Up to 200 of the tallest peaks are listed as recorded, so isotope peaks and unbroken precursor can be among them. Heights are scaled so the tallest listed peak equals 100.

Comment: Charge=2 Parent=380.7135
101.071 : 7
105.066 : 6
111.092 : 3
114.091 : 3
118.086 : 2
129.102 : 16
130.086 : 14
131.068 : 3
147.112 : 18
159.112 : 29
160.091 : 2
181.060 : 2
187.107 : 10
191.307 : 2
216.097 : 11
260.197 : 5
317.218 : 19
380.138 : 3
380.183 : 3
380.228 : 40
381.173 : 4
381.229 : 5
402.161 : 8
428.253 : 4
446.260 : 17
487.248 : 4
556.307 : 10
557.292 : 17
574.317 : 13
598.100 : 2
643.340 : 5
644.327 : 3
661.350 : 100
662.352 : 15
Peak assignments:
101.071 immonium Q
129.102 y1-H2O
130.086 y1-NH3
147.112 y1
159.112 a2
187.107 b2
216.097 int SQ
260.197 y2
317.218 y3
402.161 int SQEG
428.253 y4-H2O
446.260 y4
556.307 y5-H2O
557.292 y5-NH3
574.317 y5
643.340 y6-H2O
644.327 y6-NH3
661.350 y6
662.352 y6 M+1
Peptide: VSQEGLK
Est. probability: 0.99
Elemental formula: C32H57N9O12; Calculated mass: 759.4127 Da; Precursor error: -0.3 ppm; Matched intensity: 79%; Bonds covered: 6 of 6; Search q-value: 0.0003; Taxon: Homo sapiens; Stretches of unproven order: none

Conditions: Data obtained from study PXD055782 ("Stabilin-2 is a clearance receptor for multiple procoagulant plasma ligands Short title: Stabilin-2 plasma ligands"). The biological source of the sample is Homo sapiens. Peptides were generated by digestion with trypsin. Acquisition: HCD on Q Exactive.